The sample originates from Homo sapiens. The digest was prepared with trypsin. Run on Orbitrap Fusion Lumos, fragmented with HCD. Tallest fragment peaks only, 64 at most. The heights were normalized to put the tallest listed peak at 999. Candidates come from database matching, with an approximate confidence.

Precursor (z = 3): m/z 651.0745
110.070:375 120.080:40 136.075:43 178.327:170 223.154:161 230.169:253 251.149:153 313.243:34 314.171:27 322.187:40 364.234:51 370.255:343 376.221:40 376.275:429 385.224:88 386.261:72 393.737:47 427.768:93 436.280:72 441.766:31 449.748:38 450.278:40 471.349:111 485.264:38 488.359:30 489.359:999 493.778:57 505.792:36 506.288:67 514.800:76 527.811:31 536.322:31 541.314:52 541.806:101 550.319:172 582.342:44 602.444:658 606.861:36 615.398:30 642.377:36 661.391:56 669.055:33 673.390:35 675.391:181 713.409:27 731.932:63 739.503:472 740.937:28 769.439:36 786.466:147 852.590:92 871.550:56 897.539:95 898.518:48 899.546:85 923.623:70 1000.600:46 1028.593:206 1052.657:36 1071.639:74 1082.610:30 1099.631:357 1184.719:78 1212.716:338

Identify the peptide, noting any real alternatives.
LK[TMT6plex]GSGNLEAIHIIK[TMT6plex]
Chance of being right: 0.99

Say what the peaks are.
376.275 y1 +K[TMT6plex], 489.359 y2 +I, 602.444 y3 +I, 739.503 y4 +H, 370.255 y4(2+), 852.590 y5 +I, 923.623 y6 +A, 1052.657 y7 +E, 740.937 y12(2+), 471.349 b2 +LK[TMT6plex], 615.398 b4 +GS, 786.466 b6 +GN, 393.737 b6(2+), 899.546 b7 +L, 450.278 b7(2+), 1028.593 b8 +E, 514.800 b8(2+), 1099.631 b9 +A, 550.319 b9(2+), 1212.716 b10 +I, 606.861 b10(2+), 675.391 b11(2+) +H, 731.932 b12(2+) +I, 769.439 b6-NH3, 385.224 b6-NH3(2+), 441.766 b7-NH3(2+), 505.792 b8-H2O(2+), 506.288 b8-NH3(2+), 1082.610 b9-NH3, 541.314 b9-H2O(2+), 541.806 b9-NH3(2+), 871.550 a7, 1000.600 a8, 1071.639 a9, 1184.719 a10, 223.154 int IH-CO, 251.149 int IH, 314.171 int LEA, 322.187 int AIH, 364.234 int IHI, 110.070 Imm-H, 230.169 tag ion

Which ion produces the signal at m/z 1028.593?
Ion: b8. m/z: 1028.593. Corresponds to the first 8 residues (LKGSGNLE), charge 1+.